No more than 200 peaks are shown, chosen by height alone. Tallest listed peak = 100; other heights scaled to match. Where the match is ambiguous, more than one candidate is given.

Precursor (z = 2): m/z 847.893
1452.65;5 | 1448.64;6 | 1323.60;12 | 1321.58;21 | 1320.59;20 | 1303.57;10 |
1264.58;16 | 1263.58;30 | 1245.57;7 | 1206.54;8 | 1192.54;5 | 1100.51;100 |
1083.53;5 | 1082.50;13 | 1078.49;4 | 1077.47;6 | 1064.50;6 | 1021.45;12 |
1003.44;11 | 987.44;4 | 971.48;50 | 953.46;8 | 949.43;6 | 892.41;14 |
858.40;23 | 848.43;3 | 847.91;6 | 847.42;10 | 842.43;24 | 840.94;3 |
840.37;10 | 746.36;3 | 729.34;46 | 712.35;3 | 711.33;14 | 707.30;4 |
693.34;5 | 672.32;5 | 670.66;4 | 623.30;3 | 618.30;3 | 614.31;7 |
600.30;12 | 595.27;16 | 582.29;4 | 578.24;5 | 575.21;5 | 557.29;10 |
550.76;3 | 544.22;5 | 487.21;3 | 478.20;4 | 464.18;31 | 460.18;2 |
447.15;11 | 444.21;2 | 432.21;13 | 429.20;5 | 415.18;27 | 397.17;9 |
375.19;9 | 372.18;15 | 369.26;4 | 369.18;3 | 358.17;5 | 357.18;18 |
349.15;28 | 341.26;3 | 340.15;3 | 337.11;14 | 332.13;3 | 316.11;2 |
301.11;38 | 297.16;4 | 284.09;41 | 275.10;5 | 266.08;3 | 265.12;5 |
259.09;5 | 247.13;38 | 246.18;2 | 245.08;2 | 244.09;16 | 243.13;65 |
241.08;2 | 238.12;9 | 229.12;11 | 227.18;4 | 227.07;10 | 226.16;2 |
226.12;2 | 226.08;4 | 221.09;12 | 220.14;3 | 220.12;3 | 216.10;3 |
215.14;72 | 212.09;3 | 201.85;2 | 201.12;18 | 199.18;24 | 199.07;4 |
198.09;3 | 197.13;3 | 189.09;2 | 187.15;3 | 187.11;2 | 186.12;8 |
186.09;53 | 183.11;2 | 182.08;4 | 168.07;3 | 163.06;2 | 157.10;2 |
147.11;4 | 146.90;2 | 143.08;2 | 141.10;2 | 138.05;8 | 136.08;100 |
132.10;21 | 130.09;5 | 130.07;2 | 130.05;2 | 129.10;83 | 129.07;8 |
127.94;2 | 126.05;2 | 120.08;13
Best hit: LEEGKGDLEEYGQDL
P(correct): 0.99
Close rivals: n/a
Calculated monoisotopic mass: 1693.7683 Da
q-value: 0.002
Taxon: Homo sapiens
Neutral mass: 1693.771 Da
Residues whose order the peaks leave open: L1-E2
Peaks accounted for: 132.10 y1 | 136.08 Imm-Y | 186.09 internal GQ | 186.12 internal GK | 215.14 a2 | 216.10 internal QD-28 | 221.09 internal YG | 229.12 y2-18 | 241.08 internal EE-18 | 243.13 b2 | 244.09 internal QD | 247.13 y2 | 259.09 internal EE | 301.11 internal GQD | 316.11 internal EEG | 349.15 internal YGQ | 357.18 y3-18 | 358.17 y3-17 | 372.18 b3 | 375.19 y3 | 415.18 y4-17 | 429.20 b4 | 432.21 y4 | 444.21 internal EEGK | 464.18 internal YGQD | 478.20 internal EYGQ | 550.76 b10^2 | 557.29 b5 | 578.24 y5-17 | 595.27 y5 | 614.31 b6 | 623.30 b11-18^2 | 707.30 y6-17 | 711.33 b7-18 | 729.34 b7 | 842.43 b8 | 949.43 y8-17 | 953.46 b9-18 | 971.48 b9 | 1082.50 b10-18 | 1100.51 b10 | 1245.57 b11-18 | 1263.58 b11 | 1303.57 b12-17 | 1320.59 b12 | 1323.60 y12 | 1448.64 b13 | 1452.65 y13

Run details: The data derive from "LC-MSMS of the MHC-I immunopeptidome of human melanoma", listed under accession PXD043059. The origin of the sample is Homo sapiens. The sample: extract: MHC class I immunoprecipitated peptides. A protease was not used on the sample before the peptides were measured. MS used: orbitrap.